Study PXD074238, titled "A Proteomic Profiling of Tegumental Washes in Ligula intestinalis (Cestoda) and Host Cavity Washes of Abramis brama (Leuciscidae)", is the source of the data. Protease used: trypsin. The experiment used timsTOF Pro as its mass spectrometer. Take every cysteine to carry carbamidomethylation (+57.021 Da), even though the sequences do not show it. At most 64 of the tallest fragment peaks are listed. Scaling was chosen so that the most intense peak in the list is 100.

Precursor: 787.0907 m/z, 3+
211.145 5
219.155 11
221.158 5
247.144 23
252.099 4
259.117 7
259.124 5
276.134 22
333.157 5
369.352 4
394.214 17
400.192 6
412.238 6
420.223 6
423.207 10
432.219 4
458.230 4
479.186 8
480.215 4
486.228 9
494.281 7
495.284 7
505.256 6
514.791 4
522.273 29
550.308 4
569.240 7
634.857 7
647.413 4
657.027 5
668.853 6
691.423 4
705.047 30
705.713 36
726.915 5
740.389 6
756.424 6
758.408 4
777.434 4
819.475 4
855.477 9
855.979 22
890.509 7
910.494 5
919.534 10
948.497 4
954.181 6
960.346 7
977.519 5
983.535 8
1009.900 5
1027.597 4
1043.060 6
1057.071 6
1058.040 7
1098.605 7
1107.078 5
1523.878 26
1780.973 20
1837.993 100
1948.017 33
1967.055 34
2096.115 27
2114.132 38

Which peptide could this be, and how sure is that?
{"FVFQGAGEAALGIAHLLIMAMAK": "secure"}

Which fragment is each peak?
- 420.223: y4
- 276.134: y5^2
- 777.434: y7
- 890.509: y8
- 1027.597: y9
- 1098.605: y10
- 634.857: y12^2
- 726.915: y14^2
- 1523.878: y15
- 855.477: y17^2
- 1780.973: y18
- 1837.993: y19
- 983.535: y20^2
- 1057.071: y21^2
- 705.047: y21^3
- 247.144: b2
- 394.214: b3
- 522.273: b4
- 1107.078: b22^2
- 910.494: y19-H2O^2
- 1948.017: y20-H2O
- 2096.115: y21-NH3
- 333.157: int FQG
- 432.219: int VFQG